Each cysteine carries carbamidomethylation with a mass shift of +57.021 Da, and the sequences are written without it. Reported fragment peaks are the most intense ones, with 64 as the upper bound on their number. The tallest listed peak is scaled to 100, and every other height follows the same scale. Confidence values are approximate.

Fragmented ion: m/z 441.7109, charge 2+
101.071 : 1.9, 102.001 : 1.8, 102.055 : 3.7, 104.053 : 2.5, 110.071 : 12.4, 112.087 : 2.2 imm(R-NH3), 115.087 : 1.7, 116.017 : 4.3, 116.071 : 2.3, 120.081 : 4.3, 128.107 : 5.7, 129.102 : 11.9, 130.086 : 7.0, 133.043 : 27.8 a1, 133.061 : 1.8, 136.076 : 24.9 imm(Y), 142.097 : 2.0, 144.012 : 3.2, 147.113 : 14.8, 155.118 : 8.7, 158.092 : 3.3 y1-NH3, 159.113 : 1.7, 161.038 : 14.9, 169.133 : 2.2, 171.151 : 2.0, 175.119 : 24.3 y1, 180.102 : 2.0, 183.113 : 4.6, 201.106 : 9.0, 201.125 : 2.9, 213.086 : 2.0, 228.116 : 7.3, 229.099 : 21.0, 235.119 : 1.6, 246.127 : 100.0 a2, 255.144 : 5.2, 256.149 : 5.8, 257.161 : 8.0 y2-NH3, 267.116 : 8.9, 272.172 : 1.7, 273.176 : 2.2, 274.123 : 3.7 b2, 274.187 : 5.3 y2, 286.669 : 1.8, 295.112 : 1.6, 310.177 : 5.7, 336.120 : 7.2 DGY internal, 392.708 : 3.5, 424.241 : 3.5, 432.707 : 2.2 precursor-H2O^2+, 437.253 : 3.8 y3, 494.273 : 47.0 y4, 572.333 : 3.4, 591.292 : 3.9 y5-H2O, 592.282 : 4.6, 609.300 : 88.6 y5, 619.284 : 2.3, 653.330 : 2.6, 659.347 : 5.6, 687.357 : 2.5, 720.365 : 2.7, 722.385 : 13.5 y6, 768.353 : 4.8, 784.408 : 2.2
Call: CIDGYVR (99%)
Modifications: only the fixed ones
Monoisotopic mass: 881.4065 Da
Error: +0.8 ppm
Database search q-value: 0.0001
Taxon: Bombyx mori
Measured neutral mass: 881.407 Da
Order not shown by the fragments: none

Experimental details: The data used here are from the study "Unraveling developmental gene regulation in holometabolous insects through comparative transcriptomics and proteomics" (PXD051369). The sample was prepared from Bombyx mori. Recorded for this sample: material: whole animal; time: egg, freshly laid (white); stage: egg. Protease: trypsin. Instrument: Orbitrap Exploris 480, HCD.